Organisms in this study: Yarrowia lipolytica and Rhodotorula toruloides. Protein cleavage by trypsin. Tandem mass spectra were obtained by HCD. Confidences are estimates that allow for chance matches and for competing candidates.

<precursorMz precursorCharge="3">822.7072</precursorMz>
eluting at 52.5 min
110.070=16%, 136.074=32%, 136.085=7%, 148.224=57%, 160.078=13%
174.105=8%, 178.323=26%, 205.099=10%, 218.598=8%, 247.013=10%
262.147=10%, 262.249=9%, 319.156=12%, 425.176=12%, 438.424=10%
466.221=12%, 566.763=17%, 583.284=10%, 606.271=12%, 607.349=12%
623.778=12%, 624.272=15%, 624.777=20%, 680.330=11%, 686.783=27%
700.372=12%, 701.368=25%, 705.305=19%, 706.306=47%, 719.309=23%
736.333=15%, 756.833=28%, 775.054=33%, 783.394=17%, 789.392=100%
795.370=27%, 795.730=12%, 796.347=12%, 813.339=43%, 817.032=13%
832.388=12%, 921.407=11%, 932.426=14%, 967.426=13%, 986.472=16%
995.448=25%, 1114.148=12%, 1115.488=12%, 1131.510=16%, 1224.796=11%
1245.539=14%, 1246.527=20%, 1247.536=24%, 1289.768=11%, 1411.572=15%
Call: (+42.01)-ASSHAEGPAGHAEQVYISAAC(+125.05)SR
Est. probability: 90%
Chemical formula: C103H156N32O37S; Explained intensity: 19%; Cleavages seen: 7 of 22; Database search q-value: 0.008; Protein: Elongator complex protein 2 (AAT19DRAFT_14918, A0A2T0A963); Position in protein: 2-24; Residues the ladder does not order: A1-H4, A5-A12, E13-Q14, S18-C21, S22-R23
Fragment annotation:
mz,ion
110.070,immonium H
136.074,immonium Y
262.147,y2
425.176,b4
686.783,b14(2+)
719.309,y6
736.333,b15(2+)
817.032,precursor-17(3+)
832.388,y7
995.448,y8
1115.488,b12